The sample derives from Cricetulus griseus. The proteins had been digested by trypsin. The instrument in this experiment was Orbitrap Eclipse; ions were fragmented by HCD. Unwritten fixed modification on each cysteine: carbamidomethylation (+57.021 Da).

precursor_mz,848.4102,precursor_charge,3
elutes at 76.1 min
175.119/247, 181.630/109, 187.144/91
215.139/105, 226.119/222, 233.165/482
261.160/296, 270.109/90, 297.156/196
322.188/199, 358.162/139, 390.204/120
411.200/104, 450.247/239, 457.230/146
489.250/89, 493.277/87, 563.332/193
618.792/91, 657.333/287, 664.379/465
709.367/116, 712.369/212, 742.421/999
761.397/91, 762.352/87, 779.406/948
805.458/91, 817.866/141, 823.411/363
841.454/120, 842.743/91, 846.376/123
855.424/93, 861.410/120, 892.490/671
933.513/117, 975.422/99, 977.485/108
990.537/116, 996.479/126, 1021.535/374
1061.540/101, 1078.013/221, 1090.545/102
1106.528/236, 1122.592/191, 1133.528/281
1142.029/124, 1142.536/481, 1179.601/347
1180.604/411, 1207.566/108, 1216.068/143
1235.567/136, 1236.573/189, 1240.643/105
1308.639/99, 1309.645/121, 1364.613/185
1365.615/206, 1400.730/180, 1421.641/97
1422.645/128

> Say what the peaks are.
| m/z | ion |
|---|---|
| 175.119 | y1 |
| 187.144 | int. TL-CO |
| 215.139 | int. TL |
| 233.165 | a2 |
| 261.160 | b2 |
| 322.188 | y2 |
| 358.162 | int. EID |
| 390.204 | b3 |
| 450.247 | y3 |
| 489.250 | b8(2+) |
| 563.332 | y4 |
| 664.379 | y5 |
| 709.367 | b5 |
| 761.397 | y6-H2O |
| 779.406 | y6 |
| 823.411 | b6 |
| 892.490 | y7 |
| 977.485 | b8 |
| 1021.535 | y8 |
| 1106.528 | b9 |
| 1133.528 | y19-NH3(2+) |
| 1142.029 | y19(2+) |
| 1179.601 | y10 |
| 1180.604 | y10 iso1 |
| 1235.567 | b10 |
| 1236.573 | b10 iso1 |
| 1308.639 | y11 |
| 1309.645 | y11 iso1 |
| 1364.613 | b11 |
| 1365.615 | b11 iso1 |
| 1421.641 | b12 |
| 1422.645 | b12 iso1 |

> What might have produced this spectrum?
LFEYRNPGEEEGTEIDTLQFR 99%

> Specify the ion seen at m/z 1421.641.
m/z 1421.641 is identified as b12, representing the first 12 residues (LFEYRNPGEEEG), charge 1+.

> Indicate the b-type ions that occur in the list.
b2, b3, b5, b6, b8, b9, b10, b11 and b12.

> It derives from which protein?
DNA-directed RNA polymerases I and III subunit RPAC1 (Polr1c, A0A061IQH8), residues 121 to 141 (other genes whose proteins hold it: 1).